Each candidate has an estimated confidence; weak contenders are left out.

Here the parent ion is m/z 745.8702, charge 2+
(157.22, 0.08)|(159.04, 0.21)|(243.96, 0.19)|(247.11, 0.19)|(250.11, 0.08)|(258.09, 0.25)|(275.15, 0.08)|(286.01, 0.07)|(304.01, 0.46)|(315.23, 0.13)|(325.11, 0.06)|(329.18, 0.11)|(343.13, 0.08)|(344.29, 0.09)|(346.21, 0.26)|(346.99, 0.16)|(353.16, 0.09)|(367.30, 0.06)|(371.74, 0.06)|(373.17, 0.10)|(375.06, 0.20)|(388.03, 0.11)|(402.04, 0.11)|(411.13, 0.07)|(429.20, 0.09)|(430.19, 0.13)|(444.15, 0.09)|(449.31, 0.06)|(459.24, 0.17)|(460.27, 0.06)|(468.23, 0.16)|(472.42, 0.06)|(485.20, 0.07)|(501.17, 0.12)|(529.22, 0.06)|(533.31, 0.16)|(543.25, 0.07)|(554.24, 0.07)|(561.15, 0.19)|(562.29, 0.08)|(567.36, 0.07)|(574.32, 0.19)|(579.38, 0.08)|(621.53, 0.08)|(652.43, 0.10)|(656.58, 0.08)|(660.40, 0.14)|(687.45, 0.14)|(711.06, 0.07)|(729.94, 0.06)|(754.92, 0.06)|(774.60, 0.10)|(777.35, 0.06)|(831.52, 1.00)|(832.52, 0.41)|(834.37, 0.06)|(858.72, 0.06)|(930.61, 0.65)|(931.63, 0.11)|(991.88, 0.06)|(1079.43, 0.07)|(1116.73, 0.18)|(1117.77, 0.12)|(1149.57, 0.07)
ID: MDGAWVGSIDIAQK
Confidence: near certain
Competing matches: none found
Modified residues: none; Mass error: +1.6 ppm; Cleavages seen: 11 of 13; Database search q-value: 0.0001; Protein: Formaldehyde-sensing protein EfgA (efgA, P0DX96); Organism: Methylorubrum extorquens; Precursor neutral mass: 1489.726 Da
Peak identities: {"immonium W": 159.04, "b2": 247.11, "y2-NH3": 258.09, "y2": 275.15, "b3-H2O": 286.01, "b3": 304.01, "y3-NH3": 329.18, "y3": 346.21, "b4": 375.06, "y7 2+": 388.03, "y4": 459.24, "y4 isotope": 460.27, "a5": 533.31, "b5-H2O": 543.25, "b5": 561.15, "b5 isotope": 562.29, "y5": 574.32, "b6": 660.40, "y6": 687.45, "y7": 774.60, "y8": 831.52, "y8 isotope": 832.52, "y9": 930.61, "y9 isotope": 931.63, "y10": 1116.73, "y10 isotope": 1117.77}

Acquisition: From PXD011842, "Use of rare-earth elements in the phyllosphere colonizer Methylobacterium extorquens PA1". Species: Methylorubrum extorquens PA1. Experimental condition: strain: PA1; material: bacterial cells. Digestion protease: trypsin. Instrument used: Orbitrap Fusion. Fragmentation used: HCD. Fragment masses are of low resolution, good to about 0.5 m/z.